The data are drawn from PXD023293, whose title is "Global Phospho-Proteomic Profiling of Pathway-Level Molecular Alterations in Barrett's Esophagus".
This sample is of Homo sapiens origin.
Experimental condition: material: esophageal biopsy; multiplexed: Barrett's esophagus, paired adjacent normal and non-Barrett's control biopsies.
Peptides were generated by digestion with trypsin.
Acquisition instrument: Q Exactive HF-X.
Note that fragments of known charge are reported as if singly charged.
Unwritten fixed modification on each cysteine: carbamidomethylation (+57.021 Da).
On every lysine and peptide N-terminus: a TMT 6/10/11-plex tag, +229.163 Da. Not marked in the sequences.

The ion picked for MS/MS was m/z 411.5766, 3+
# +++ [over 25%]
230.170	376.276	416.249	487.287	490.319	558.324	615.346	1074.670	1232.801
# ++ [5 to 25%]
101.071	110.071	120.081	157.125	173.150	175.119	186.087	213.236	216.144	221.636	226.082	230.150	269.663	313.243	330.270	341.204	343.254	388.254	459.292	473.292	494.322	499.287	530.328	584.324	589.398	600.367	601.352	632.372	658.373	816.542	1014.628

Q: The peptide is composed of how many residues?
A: 7 amino acid residues.

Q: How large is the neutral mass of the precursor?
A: The calculation (m/z − 1.00728) × 3 returns 1231.708 Da.

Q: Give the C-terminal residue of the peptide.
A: That is lysine (K).

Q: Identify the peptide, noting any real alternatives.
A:
* WAAGQNK: high

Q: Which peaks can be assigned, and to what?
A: b2 = 487.287 | whole tag = 230.170 | y1 = 376.276 | b3 = 558.324 | y2 = 490.319 | b1 = 416.249 | b4 = 615.346 | a2 = 459.292 | y2-NH3 = 473.292 | imm Q = 101.071 | y3-NH3 = 601.352 | GQ internal = 186.087 | y4-NH3 = 658.373 | a3 = 530.328 | a1 = 388.254 | y3-H2O = 600.367

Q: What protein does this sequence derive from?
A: Endothelial differentiation-related factor 1 (EDF1, O60869), residues 44 to 50.

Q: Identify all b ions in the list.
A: b1, b2, b3 and b4.